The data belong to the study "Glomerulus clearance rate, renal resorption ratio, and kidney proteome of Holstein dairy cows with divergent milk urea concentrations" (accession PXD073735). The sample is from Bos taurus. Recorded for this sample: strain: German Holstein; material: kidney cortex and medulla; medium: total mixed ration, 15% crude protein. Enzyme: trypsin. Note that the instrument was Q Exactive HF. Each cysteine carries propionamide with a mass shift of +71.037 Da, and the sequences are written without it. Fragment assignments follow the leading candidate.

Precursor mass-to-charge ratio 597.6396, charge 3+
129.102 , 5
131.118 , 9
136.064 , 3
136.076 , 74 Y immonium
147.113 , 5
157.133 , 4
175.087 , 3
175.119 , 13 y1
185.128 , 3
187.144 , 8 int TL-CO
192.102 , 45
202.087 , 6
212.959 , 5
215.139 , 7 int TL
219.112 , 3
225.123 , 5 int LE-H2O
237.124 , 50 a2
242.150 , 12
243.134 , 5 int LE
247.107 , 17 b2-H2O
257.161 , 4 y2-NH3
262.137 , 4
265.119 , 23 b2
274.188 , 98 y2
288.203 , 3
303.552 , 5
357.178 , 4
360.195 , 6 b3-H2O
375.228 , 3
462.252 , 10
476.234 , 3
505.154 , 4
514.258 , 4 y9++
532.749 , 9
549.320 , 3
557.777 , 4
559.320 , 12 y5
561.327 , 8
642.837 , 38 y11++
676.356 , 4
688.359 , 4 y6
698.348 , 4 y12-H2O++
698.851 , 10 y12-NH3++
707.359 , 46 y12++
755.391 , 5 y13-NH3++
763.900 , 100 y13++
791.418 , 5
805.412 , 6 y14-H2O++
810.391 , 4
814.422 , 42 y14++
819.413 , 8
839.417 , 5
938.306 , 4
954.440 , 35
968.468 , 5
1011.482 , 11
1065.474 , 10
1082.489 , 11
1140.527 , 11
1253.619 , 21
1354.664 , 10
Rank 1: YTLETRPNQEGIDVR, probability 99%
Calculated mass: 1789.8959 Da
Mass error: +0.6 ppm
Explained intensity: 66%
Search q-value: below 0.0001
Taxon: Bos taurus
Neutral mass: 1789.897 Da
Probably mixed in: IQDYDVSLDK (2+), giving y1 147.11, b2 242.15, y2 262.14, b3 357.18, y5 561.33, y6 676.36, y7 839.42, y8 954.44